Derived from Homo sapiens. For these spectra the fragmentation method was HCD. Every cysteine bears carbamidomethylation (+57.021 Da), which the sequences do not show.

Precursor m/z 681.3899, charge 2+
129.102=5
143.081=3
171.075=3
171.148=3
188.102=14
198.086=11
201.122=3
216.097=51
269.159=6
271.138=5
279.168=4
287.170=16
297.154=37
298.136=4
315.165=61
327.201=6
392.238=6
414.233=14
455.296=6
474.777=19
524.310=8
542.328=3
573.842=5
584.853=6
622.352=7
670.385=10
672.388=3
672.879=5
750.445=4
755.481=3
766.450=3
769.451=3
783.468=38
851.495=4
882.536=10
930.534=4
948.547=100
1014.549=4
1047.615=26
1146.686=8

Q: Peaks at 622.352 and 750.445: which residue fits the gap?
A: The step is 128.093; lysine (K) has residue mass 128.095 and matches it.

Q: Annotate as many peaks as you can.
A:
ion	m/z
y2	279.168
y5	622.352
y6	750.445
y7	851.495
y8	948.547
y8++	474.777
y9	1047.615
y9++	524.310
y10	1146.686
y10++	573.842
b2	216.097
b3	315.165
b4	414.233
y8-H2O	930.534
b2-H2O	198.086
b3-H2O	297.154
b3-NH3	298.136
a2	188.102
a3	287.170
parent-H2O++	672.388
parent-NH3++	672.879
internal-TV	201.122
internal-PTK	327.201
internal-PTKK	455.296
internal-PTKKS	542.328
internal-PTKKSQ	670.385

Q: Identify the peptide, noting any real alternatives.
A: NTVVPTKKSQIF (99%)

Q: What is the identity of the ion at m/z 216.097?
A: The peak at m/z 216.097 is the ion b2, which here means the first 2 residues (NT), charge 1+.

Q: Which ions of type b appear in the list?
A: b2, b3 and b4.

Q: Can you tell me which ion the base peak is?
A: The peak at m/z 948.547 is assigned to y8, which represents the last 8 residues (PTKKSQIF), charge 1+.

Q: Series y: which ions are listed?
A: y2, y5, y6, y7, y8, y9 and y10.